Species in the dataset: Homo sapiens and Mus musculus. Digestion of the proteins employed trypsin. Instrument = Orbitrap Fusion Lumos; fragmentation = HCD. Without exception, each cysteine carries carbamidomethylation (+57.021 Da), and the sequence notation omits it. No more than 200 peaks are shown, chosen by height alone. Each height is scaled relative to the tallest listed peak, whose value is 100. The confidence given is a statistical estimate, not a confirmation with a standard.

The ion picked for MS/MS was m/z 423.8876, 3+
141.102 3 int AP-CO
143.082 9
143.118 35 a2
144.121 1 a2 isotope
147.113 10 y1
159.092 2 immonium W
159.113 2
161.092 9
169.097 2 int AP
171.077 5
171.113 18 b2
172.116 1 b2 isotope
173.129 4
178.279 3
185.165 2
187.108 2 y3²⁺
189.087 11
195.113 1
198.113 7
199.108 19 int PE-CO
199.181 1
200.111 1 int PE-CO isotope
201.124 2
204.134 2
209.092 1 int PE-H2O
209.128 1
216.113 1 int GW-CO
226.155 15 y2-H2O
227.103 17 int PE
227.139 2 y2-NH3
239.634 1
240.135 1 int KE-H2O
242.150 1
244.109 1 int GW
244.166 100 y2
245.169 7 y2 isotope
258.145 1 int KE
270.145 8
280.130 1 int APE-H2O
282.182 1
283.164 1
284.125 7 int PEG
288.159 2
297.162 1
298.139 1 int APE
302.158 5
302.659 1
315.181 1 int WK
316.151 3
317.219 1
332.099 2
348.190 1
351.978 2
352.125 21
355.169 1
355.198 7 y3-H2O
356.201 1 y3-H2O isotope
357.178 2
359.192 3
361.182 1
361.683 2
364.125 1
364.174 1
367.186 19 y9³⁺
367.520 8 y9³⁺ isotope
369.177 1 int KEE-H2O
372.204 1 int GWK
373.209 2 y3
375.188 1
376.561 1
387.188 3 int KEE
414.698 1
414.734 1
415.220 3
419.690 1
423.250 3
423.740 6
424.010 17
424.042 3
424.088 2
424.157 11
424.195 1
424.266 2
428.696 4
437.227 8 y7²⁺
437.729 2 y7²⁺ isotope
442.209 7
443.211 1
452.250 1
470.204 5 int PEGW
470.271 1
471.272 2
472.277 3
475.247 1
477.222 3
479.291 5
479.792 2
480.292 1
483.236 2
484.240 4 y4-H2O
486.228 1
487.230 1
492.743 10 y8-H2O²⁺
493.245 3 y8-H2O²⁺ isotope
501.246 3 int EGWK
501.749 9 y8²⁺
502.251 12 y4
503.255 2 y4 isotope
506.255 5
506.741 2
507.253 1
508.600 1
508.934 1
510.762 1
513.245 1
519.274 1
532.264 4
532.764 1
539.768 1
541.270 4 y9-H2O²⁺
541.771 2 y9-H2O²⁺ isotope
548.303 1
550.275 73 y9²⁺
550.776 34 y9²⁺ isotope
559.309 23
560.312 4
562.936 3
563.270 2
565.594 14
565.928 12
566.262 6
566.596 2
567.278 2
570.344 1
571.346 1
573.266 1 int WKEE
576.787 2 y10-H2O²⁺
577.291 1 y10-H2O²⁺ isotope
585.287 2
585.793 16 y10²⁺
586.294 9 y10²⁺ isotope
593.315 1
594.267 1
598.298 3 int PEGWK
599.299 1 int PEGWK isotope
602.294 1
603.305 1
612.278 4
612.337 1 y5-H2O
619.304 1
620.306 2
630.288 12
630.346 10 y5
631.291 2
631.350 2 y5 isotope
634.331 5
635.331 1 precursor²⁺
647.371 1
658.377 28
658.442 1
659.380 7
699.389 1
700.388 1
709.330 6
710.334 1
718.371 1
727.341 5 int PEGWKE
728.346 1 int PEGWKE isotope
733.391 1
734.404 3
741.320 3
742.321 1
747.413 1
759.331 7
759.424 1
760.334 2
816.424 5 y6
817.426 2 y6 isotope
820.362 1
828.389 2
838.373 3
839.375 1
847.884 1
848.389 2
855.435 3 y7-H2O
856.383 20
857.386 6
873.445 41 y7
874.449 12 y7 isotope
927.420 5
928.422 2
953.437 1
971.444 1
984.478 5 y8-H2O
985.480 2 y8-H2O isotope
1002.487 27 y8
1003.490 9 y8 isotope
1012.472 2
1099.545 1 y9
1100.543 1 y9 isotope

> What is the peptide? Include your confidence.
VAPEGWKEEPK
Match probability: 0.99
Probably co-isolated: STVSLDPK, 2+, precursor 423.73. Ions: 189.087: b2, 359.192: y3, 375.188: b4, 472.277: y4, 559.309: y5, 658.377: y6, 759.424: y7